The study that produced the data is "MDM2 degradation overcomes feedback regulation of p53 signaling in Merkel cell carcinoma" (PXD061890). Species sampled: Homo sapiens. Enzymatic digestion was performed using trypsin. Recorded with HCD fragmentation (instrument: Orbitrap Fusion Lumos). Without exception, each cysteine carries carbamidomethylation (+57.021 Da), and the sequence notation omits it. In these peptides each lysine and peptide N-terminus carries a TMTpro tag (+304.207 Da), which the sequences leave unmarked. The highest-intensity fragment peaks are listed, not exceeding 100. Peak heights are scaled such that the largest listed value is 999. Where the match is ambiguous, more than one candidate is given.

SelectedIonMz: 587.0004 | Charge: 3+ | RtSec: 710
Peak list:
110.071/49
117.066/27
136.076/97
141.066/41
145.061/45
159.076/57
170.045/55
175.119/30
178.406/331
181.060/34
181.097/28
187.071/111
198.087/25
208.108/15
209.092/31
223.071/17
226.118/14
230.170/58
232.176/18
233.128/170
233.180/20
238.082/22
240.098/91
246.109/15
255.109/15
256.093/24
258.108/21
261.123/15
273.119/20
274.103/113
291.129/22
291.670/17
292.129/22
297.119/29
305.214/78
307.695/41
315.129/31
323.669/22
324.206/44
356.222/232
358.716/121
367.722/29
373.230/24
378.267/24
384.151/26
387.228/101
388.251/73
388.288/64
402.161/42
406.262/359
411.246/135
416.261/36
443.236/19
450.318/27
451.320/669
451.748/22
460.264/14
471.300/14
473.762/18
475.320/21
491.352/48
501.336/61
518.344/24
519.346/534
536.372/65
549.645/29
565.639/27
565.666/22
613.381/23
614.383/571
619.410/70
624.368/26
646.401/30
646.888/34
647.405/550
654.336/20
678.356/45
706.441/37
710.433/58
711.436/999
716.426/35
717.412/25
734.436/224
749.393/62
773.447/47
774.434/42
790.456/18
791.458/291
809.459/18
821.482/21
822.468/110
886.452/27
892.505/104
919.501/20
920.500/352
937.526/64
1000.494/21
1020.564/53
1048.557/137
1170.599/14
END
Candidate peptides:
- TIQSGEQPYK (prob. 99%)
Molecular formula: C66[13C]14H129N15[15N]4O24
Precursor mass error: -0.9 ppm
Bond coverage: 9 of 9
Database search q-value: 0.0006
Protein match: NADH dehydrogenase [ubiquinone] iron-sulfur protein 5 (NDUFS5, O43920)
Species: Homo sapiens
Precursor neutral mass: 1757.979 Da
Residues the ladder does not order: none
Peaks accounted for: 451.320 -> y1, 614.383 -> y2, 307.695 -> y2++, 711.436 -> y3, 356.222 -> y3++, 406.262 -> b1, 519.346 -> b2, 647.405 -> b3, 734.436 -> b4, 791.458 -> b5, 920.500 -> b6, 1048.557 -> b7, 821.482 -> y4-H2O, 822.468 -> y4-NH3, 501.336 -> b2-H2O, 716.426 -> b4-H2O, 717.412 -> b4-NH3, 773.447 -> b5-H2O, 774.434 -> b5-NH3, 378.267 -> a1, 491.352 -> a2, 619.410 -> a3, 706.441 -> a4, 892.505 -> a6, 1020.564 -> a7, 117.066 -> SG-CO internal, 145.061 -> SG internal, 159.076 -> GE-CO internal, 187.071 -> GE internal, 226.118 -> QP internal, 233.128 -> PY-CO internal, 240.098 -> EQ-H2O internal, 255.109 -> QSG-H2O internal, 256.093 -> SGE-H2O internal, 258.108 -> EQ internal, 261.123 -> PY internal, 273.119 -> QSG internal, 274.103 -> SGE internal, 297.119 -> GEQ-H2O internal, 315.129 -> GEQ internal, 402.161 -> QSGE internal, 136.076 -> immonium Y, 305.214 -> cleaved tag